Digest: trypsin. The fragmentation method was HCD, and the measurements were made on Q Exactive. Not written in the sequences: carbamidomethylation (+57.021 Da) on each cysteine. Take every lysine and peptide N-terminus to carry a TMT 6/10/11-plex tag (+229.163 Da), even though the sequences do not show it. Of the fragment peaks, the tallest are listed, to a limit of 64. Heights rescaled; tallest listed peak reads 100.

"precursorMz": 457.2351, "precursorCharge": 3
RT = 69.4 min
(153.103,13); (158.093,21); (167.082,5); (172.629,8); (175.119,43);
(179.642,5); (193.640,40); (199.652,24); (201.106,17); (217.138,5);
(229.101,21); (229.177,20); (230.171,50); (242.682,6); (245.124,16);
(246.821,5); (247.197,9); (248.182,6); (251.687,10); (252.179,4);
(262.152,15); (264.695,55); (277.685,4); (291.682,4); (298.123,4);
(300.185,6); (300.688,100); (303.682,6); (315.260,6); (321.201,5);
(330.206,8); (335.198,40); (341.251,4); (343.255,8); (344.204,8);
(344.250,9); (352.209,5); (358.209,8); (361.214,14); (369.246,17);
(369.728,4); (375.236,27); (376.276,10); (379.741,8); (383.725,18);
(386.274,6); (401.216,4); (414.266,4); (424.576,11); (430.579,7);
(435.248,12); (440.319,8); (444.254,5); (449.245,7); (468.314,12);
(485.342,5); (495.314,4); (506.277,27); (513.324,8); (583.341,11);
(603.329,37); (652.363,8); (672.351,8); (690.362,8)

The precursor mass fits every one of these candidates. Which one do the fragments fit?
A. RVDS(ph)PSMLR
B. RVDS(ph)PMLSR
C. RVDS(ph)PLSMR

Answer: B, RVDS(ph)PMLSR.

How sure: 99%
Fragment assignments: 158.093: y1-NH3 | 175.119: y1 | 193.640: b1++ | 201.106: PM-CO internal | 229.101: PM internal | 230.171: tag ion | 245.124: y2-NH3 | 262.152: y2 | 291.682: b3-H2O++ | 300.688: b3++ | 335.198: b4-H3PO4++ | 358.209: y3-NH3 | 375.236: y3 | 383.725: b5-H3PO4++ | 386.274: b1 | 424.576: precursor-H3PO4+++ | 449.245: b6-H3PO4++ | 468.314: b2-NH3 | 485.342: b2 | 506.277: y4 | 583.341: b3-NH3 | 603.329: y5 | 672.351: y6-H3PO4